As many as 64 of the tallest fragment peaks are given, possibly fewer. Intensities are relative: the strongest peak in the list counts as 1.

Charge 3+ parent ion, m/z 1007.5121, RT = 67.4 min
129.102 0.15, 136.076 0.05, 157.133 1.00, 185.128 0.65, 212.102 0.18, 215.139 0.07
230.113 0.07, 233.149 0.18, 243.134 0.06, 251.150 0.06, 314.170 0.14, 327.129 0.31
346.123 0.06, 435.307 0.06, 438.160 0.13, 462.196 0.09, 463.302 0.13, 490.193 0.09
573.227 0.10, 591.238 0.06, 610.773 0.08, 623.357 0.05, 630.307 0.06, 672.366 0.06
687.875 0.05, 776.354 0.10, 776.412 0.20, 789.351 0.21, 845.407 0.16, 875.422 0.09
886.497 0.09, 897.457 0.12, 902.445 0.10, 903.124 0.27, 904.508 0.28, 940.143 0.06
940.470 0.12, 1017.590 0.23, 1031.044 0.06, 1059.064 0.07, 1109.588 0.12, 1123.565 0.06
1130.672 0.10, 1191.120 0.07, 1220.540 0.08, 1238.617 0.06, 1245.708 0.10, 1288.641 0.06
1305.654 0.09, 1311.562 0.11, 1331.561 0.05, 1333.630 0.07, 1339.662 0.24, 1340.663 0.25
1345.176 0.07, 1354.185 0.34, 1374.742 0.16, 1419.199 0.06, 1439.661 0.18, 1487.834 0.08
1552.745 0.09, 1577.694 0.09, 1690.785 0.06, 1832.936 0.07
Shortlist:
- AIEPNDYTGKVSEEIEDIIKKGETQTL | 99%
PTMs: none | Theoretical neutral mass: 3019.5237 Da | Protein match: Gamma-glutamylcyclotransferase (GGCT, O75223) | Residues: 162-188 | Measured neutral mass: 3019.514 Da
Annotation: 157.133 [a2], 185.128 [b2], 1354.185 [y24^2+], 327.129 [PND internal], 904.508 [y8], 903.124 [y24^3+], 1017.590 [y9], 776.412 [y7], 233.149 [y2], 212.102 [PN internal], 1374.742 [y12], 314.170 [b3], 1109.588 [y20^2+], 1130.672 [y10], 1245.708 [y11], 886.497 [y8-H2O], 1305.654 [y23^2+], 490.193 [PNDY internal], 1487.834 [y13], 1191.120 [y21^2+], 215.139 [y2-H2O], 1832.936 [y16], 1059.064 [y19^2+], 1345.176 [y24-H2O^2+], 230.113 [TQ internal], 243.134 [IE internal], 346.123 [SEE internal], 630.307 [y6-H2O], 591.238 [PNDYT internal], 623.357 [y11^2+], 136.076 [immonium Y], 687.875 [y12^2+]

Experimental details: The sample was taken from Homo sapiens. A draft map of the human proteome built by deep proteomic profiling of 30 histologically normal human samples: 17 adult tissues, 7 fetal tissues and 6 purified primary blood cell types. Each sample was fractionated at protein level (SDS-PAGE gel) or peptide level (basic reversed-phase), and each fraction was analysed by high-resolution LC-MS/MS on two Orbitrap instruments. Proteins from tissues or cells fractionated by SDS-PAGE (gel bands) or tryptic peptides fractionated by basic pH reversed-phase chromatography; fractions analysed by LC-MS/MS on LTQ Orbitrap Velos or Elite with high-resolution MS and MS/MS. Experimental condition: clinical group: histologically normal; time: fetal; material: testis; extract: basic reversed-phase peptide fractionation; method: basic reversed-phase fractionation, LTQ Orbitrap Elite; fraction: 04. Fragmented using HCD.